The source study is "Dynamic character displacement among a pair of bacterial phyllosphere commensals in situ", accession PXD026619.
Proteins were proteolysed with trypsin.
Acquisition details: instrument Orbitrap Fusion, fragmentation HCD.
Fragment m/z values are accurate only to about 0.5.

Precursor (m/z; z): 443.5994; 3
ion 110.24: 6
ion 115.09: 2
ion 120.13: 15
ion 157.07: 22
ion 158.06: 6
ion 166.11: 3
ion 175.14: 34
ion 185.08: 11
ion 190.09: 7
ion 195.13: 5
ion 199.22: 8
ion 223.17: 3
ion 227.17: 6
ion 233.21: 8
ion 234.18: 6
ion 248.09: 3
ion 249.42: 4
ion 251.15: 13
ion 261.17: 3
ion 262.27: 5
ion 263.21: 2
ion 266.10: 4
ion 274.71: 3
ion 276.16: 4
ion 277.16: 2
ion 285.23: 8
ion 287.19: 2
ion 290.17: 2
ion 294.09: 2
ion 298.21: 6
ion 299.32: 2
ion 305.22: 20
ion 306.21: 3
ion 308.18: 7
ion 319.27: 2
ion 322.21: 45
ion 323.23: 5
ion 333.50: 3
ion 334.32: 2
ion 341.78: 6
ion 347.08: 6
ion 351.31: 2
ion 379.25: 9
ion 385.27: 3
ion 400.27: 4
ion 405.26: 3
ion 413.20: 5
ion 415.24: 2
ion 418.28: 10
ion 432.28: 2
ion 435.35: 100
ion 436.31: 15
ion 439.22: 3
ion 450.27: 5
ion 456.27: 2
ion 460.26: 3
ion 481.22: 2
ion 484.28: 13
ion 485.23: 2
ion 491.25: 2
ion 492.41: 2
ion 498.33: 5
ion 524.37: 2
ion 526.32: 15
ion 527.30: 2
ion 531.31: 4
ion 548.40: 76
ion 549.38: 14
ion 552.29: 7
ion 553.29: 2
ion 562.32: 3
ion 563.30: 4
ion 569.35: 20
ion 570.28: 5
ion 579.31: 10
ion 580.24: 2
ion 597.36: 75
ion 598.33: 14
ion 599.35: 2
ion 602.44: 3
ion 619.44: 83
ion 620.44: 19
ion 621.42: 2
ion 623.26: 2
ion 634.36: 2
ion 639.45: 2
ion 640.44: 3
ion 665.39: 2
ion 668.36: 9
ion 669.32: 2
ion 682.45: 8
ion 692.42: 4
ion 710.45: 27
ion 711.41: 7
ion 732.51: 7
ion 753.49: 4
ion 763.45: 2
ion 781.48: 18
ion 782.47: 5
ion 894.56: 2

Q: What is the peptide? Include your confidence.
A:
- LHGAFALAILFR	99%

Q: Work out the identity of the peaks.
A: {"175.14": "y1", "322.21": "y2", "435.35": "y3", "548.40": "y4", "619.44": "y5", "732.51": "y6", "251.15": "b2", "308.18": "b3", "379.25": "b4", "526.32": "b5", "597.36": "b6", "710.45": "b7", "781.48": "b8", "894.56": "b9", "157.07": "y1-H2O", "305.22": "y2-NH3", "418.28": "y3-NH3", "602.44": "y5-NH3", "233.21": "b2-H2O", "579.31": "b6-H2O", "223.17": "a2", "120.13": "immonium F", "436.31": "y3 iso1", "527.30": "b5 iso1", "549.38": "y4 iso1", "580.24": "b6-H2O iso1", "598.33": "b6 iso1", "620.44": "y5 iso1", "711.41": "b7 iso1", "782.47": "b8 iso1"}